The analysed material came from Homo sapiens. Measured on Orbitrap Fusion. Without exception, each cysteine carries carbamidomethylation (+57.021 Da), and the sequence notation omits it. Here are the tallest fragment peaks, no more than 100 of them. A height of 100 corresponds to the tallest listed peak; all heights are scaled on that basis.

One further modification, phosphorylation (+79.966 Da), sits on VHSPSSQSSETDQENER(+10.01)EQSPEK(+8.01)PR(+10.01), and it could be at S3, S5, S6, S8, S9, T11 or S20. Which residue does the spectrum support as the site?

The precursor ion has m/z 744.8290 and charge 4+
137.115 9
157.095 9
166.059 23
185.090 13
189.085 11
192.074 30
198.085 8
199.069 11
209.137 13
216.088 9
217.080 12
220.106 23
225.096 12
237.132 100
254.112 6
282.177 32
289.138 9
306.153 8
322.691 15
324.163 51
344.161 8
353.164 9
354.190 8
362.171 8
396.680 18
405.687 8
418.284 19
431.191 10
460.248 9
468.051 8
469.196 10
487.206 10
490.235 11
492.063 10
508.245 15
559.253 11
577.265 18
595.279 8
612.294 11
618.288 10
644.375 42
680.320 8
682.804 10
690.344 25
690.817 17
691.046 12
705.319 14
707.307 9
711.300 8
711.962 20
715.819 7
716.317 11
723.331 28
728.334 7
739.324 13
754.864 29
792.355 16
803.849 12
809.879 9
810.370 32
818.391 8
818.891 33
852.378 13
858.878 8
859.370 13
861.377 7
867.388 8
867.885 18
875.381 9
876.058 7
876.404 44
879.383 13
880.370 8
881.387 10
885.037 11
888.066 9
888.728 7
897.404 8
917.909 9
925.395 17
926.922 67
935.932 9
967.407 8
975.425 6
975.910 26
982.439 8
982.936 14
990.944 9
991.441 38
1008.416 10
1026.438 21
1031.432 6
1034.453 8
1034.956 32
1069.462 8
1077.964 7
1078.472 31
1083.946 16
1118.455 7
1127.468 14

Position of the modification: S20. Written out: VHSPSSQSSETDQENER(+10.01)EQS(+79.97)PEK(+8.01)PR(+10.01). When tested against y11++ at 739.324, y13++ at 867.885 and y14++ at 925.395, the placement at S20 holds and the placement at T11 does not. For y13++ at 867.885, y15++ at 975.910 and b10 at 1026.438, S20 gives a match and placement on S9 gives none. For b8 at 810.370, y15++ at 975.910 and b10 at 1026.438, S20 gives a match and placement on S8 gives none.

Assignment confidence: very high, 99%
Labelled peaks: 282.177 y2 | 418.284 y3 | 644.375 y5 | 322.691 y5++ | 739.324 y11++ | 803.849 y12++ | 867.885 y13++ | 925.395 y14++ | 975.910 y15++ | 1083.946 y17++ | 885.037 y22+++ | 237.132 b2 | 324.163 b3 | 508.245 b5 | 595.279 b6 | 723.331 b7 | 362.171 b7++ | 810.370 b8 | 405.687 b8++ | 897.404 b9 | 1026.438 b10 | 1127.468 b11 | 690.344 y11-H3PO4++ | 754.864 y12-H3PO4++ | 818.891 y13-H3PO4++ | 858.878 y13-H2O++ | 859.370 y13-NH3++ | 876.404 y14-H3PO4++ | 926.922 y15-H3PO4++ | 967.407 y15-NH3++ | 991.441 y16-H3PO4++ | 1031.432 y16-H2O++ | 1034.956 y17-H3PO4++ | 1078.472 y18-H3PO4++ | 1118.455 y18-H2O++ | 306.153 b3-H2O | 490.235 b5-H2O | 577.265 b6-H2O | 289.138 b6-H2O++ | 705.319 b7-H2O | 353.164 b7-H2O++ | 792.355 b8-H2O | 396.680 b8-H2O++ | 879.383 b9-H2O | 880.370 b9-NH3 | 1008.416 b10-H2O | 209.137 a2 | 157.095 internal SP-CO | 185.090 internal SP | 189.085 internal SE-CO | 199.069 internal SE-H2O | 217.080 internal SE | 225.096 internal HS | 487.206 internal PSSQS